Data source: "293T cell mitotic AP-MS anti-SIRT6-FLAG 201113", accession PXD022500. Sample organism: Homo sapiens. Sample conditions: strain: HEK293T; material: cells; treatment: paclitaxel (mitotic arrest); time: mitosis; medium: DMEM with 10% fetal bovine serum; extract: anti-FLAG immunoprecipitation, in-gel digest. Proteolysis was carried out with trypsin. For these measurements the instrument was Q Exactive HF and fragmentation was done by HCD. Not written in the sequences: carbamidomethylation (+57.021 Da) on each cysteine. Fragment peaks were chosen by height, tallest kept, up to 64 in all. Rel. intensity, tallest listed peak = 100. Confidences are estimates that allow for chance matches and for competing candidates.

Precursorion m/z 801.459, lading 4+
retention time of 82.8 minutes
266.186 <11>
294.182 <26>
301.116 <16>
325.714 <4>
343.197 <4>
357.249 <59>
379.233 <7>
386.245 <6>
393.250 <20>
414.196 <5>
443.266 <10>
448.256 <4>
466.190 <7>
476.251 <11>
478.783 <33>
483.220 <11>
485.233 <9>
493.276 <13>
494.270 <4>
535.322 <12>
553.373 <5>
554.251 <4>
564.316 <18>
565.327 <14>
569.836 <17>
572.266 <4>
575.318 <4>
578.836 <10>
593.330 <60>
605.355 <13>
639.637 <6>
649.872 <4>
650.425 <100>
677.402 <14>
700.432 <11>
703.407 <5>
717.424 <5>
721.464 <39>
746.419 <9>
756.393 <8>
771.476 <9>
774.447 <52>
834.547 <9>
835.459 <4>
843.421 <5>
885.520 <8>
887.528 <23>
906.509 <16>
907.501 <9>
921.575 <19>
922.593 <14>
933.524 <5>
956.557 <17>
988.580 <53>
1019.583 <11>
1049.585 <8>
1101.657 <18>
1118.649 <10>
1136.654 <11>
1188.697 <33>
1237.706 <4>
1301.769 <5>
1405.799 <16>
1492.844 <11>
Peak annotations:
- y3, 357.249
- y5, 553.373
- y6, 650.425
- y6++, 325.714
- y7, 721.464
- y8, 834.547
- y9, 921.575
- y11, 1136.654
- y12, 1237.706
- y14, 1405.799
- y14++, 703.407
- y15, 1492.844
- b5, 494.270
- b6, 593.330
- y11-H2O, 1118.649
- b5-H2O, 476.251
- b6-H2O, 575.318
- internal PPV, 294.182
- internal AISA, 343.197
- internal PPLA, 379.233
- internal PPVV, 393.250
- internal PATSQ, 485.233
- internal PPLAN, 493.276
- internal PPLANA, 564.316
- internal PATSQS, 572.266
Hits:
1. EAPPVVPPLANAISAALVSPATSQSIAPPVPLK - highly likely
Elemental formula: C147H244N36O43; Matched intensity: 48%; Backbone bonds with an ion: 12 of 32; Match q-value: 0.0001; Source protein: Mitotic checkpoint serine/threonine-protein kinase BUB1 (BUB1, O43683); Protein positions: 357-389; Observed mass: 3201.807 Da; Order not fixed by the main ion series: E1-V5, P7-V18, P20-A21, S23-Q24, P29-V30, P31-K33